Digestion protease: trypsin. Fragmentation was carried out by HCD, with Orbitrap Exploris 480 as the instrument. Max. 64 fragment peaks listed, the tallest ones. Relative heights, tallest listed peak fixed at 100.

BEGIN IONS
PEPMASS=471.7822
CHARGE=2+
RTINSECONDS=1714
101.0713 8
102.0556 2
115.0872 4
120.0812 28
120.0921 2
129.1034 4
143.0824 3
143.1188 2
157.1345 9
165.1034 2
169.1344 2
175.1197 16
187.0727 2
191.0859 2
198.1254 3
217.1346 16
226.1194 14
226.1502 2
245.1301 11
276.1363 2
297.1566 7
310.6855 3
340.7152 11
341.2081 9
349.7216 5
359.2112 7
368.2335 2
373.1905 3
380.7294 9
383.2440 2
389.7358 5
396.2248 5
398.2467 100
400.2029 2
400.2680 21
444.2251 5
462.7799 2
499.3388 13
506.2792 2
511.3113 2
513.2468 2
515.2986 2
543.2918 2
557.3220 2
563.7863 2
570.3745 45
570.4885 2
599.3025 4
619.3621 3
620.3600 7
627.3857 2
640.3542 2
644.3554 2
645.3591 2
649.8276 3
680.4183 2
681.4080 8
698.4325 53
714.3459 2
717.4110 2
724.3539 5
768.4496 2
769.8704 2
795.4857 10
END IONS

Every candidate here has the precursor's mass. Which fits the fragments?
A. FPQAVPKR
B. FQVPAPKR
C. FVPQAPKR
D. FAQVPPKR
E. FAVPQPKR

The answer is A, FPQAVPKR. Tally of matched b and y ions: 14 for A, 8 for B, 7 for C, 7 for D and 7 for E.

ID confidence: very high
Ion assignments: 175.12 (y(1)), 400.27 (y(3)), 499.34 (y(4)), 570.37 (y(5)), 698.43 (y(6)), 349.72 (y(6)++), 795.49 (y(7)), 398.25 (y(7)++), 245.13 (b(2)), 373.19 (b(3)), 444.23 (b(4)), 543.29 (b(5)), 640.35 (b(6)), 768.45 (b(7)), 383.24 (y(3)-NH3), 681.41 (y(6)-NH3), 341.21 (y(6)-NH3++), 389.74 (y(7)-NH3++), 217.13 (a(2)), 515.30 (a(5)), 462.78 (precursor-H2O++), 198.13 (int PQ-CO), 226.12 (int PQ), 297.16 (int PQA), 396.22 (int PQAV), 101.07 (immonium Q), 120.08 (immonium F)